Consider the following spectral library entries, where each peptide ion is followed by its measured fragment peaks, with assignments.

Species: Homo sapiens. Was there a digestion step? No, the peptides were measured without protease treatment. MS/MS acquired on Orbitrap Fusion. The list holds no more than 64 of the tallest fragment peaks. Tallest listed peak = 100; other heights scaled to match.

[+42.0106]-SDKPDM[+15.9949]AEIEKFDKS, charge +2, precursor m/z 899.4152
120.7031 / 1%, 125.6404 / 1%, 129.1018 / 42%, 133.3636 / 1%, 134.4123 / 1%, 160.1693 / 1%, 173.4690 / 8%, 173.4782 / 2%, 185.9860 / 1%, 226.1184 / 16%
234.1440 / 7% = y2, 243.1887 / 2%, 244.1290 / 16%, 299.1250 / 2%, 303.0544 / 2%, 321.4097 / 2%, 349.1696 / 2% = y3, 355.1609 / 2% = b3-18, 391.1985 / 4% = int(KFD), 461.9909 / 2%
472.6912 / 2%, 496.2387 / 4% = y4, 515.4828 / 2%, 585.2505 / 8% = b5, 624.3370 / 6% = y5, 738.3300 / 2%, 745.8835 / 2%, 751.3550 / 3%, 753.3752 / 3% = y6, 777.8773 / 1%
783.3445 / 5%, 814.8866 / 3%, 815.3982 / 4%, 867.4070 / 20% = precursor-64(2+), 995.4922 / 4% = y8, 1077.4883 / 4%, 1321.6160 / 4%, 1361.6567 / 28% = y12-64, 1425.6522 / 20% = y12, 1553.7438 / 8% = y13
1589.7410 / 3%, 1692.7737 / 30% = b14, 1779.8123 / 10%, 1797.8202 / 100% = precursor
Probability correct: 99%

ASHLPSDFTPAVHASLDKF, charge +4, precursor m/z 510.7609
101.4693 / 1%, 104.8091 / 1%, 106.0697 / 2%, 107.0457 / 2%, 110.0709 / 7% = Imm-H, 117.8826 / 1%, 120.0807 / 43% = Imm-F, 129.1020 / 22%, 130.0502 / 2%, 136.0755 / 5%
148.0604 / 4%, 148.6961 / 2%, 151.5569 / 2%, 160.4647 / 2%, 166.0862 / 6% = y1, 169.0970 / 10% = int(PA), 173.4663 / 3%, 173.4753 / 17%, 176.1075 / 3%, 182.0810 / 2%
185.9411 / 2%, 190.2615 / 2%, 203.7909 / 2%, 221.1285 / 2%, 226.1186 / 8%, 244.1285 / 4% = int(DK), 269.1138 / 8%, 278.1238 / 3% = b3-18, 294.1821 / 4% = y2, 296.1354 / 24% = b3
338.1810 / 4% = int(SHL), 377.2307 / 3%, 405.2249 / 3% = int(PAVH), 409.2180 / 34% = b4, 432.8546 / 3%, 476.2613 / 4% = int(PAVHA), 479.2282 / 3%, 561.7582 / 3%, 575.2927 / 3% = b6-18, 597.9403 / 4%
609.3262 / 4% = y5, 627.3582 / 6%, 637.2994 / 4%, 639.4187 / 4%, 665.9769 / 3%, 680.3636 / 13% = y6, 694.3661 / 4%, 708.3309 / 29% = b7, 712.4471 / 8%, 740.4432 / 9%
752.5045 / 6%, 791.4114 / 25%, 815.7658 / 3%, 817.4213 / 17% = y7, 855.4031 / 20% = b8, 916.4867 / 6% = y8, 937.5026 / 4%, 985.6200 / 4%, 1084.5881 / 100% = y10, 1389.6500 / 5%
1494.3547 / 4%, 1953.4740 / 5%
Probability correct: 99%

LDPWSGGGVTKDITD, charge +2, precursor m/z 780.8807
101.7485 / 4%, 103.9891 / 4%, 105.6365 / 5%, 113.6438 / 5%, 123.3719 / 5%, 126.6221 / 5%, 131.3973 / 5%, 131.9757 / 5%, 155.7650 / 6%, 159.0918 / 7% = Imm-W
173.4668 / 21%, 173.4763 / 55%, 201.1228 / 9% = a2, 235.0918 / 35% = y2, 256.1438 / 28% = int(PW-28), 258.3416 / 7%, 284.1386 / 35% = int(PW), 295.2589 / 8%, 353.1422 / 9%, 371.1706 / 17% = int(PWS)
423.8175 / 9%, 458.2610 / 10% = int(TKDI), 493.2393 / 50%, 657.8185 / 12% = y13-18(2+), 667.3232 / 4%, 692.3439 / 19% = y6, 702.3428 / 15%, 815.4207 / 16%, 887.0485 / 14%, 962.4756 / 58% = y10
985.4763 / 24%, 1049.5112 / 100% = y11, 1213.5967 / 18% = b12, 1235.6014 / 23% = y12, 1332.6196 / 18%, 1332.6438 / 56% = y13
Probability correct: 99%

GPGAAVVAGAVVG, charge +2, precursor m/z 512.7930
105.4164 / 2%, 107.4822 / 2%, 112.5200 / 2%, 115.4622 / 2%, 120.0805 / 3%, 126.9416 / 2%, 131.1607 / 2%, 136.0755 / 3%, 155.0816 / 3% = b2, 161.9291 / 2%
173.4728 / 38%, 175.1075 / 35% = y2, 187.3265 / 4%, 219.8189 / 4%, 297.1564 / 4% = int(PGAA), 299.1716 / 8% = int(GAAV), 340.6898 / 5%, 354.1770 / 8% = b5, 367.5264 / 4%, 379.1137 / 4%
408.2242 / 5%, 453.2447 / 18% = b6, 552.3127 / 18% = b7, 581.3040 / 10%, 623.3492 / 6% = b8, 652.3352 / 7%, 674.3453 / 9%, 680.3710 / 43% = b9, 733.3994 / 12% = b10-18, 751.4087 / 100% = b10
779.4409 / 11%, 832.4655 / 11% = b11-18, 850.4797 / 40% = b11, 919.5426 / 6%, 968.1478 / 7%
Probability correct: 95%